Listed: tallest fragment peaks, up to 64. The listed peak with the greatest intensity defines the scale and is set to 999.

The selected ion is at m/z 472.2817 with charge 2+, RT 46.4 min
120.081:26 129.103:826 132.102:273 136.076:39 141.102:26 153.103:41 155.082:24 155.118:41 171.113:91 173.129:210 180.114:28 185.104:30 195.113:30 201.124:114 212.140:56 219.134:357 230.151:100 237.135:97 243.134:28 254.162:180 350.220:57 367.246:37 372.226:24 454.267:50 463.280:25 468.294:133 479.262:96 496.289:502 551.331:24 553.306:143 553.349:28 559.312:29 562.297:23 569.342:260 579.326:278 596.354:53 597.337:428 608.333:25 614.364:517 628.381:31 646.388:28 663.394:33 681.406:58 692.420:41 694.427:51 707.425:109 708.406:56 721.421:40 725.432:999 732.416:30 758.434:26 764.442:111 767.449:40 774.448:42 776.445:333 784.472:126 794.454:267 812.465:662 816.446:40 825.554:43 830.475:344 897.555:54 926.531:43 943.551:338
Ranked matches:
1. PRLETKSL (confident)
Calculated mass: 942.5498 Da
Intensity explained: 57%
Bond coverage: 6 of 7
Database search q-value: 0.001
Protein match: RNA demethylase ALKBH5 (ALKBH5, Q6P6C2)
Organism: Homo sapiens
Peak annotations:
120.081 26 ?
129.103 826 ?
132.102 273 y1
136.076 39 ?
141.102 26 ?
153.103 41 ?
155.082 24 ?
155.118 41 ?
171.113 91 ?
173.129 210 ?
180.114 28 ?
185.104 30 ?
195.113 30 ?
201.124 114 y2-H2O
212.140 56 internal-TK-H2O
219.134 357 y2
230.151 100 internal-TK
237.135 97 b2-NH3
243.134 28 internal-LE
254.162 180 b2
350.220 57 b3-NH3
367.246 37 b3
372.226 24 ?
454.267 50 ?
463.280 25 precursor-H2O++
468.294 133 a4
479.262 96 b4-NH3
496.289 502 b4
551.331 24 ?
553.306 143 ?
553.349 28 ?
559.312 29 y5-H2O
562.297 23 ?
569.342 260 a5
579.326 278 b5-H2O
596.354 53 ?
597.337 428 b5
608.333 25 ?
614.364 517 ?
628.381 31 ?
646.388 28 ?
663.394 33 ?
681.406 58 ?
692.420 41 ?
694.427 51 ?
707.425 109 b6-H2O
708.406 56 b6-NH3
721.421 40 ?
725.432 999 b6
732.416 30 ?
758.434 26 ?
764.442 111 ?
767.449 40 ?
774.448 42 ?
776.445 333 ?
784.472 126 a7
794.454 267 b7-H2O
812.465 662 b7
816.446 40 ?
825.554 43 ?
830.475 344 ?
897.555 54 ?
926.531 43 ?
943.551 338 ?

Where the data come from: The sample under study is from Homo sapiens. No digest: the peptides were measured without adding a protease. Instrument for these spectra: orbitrap.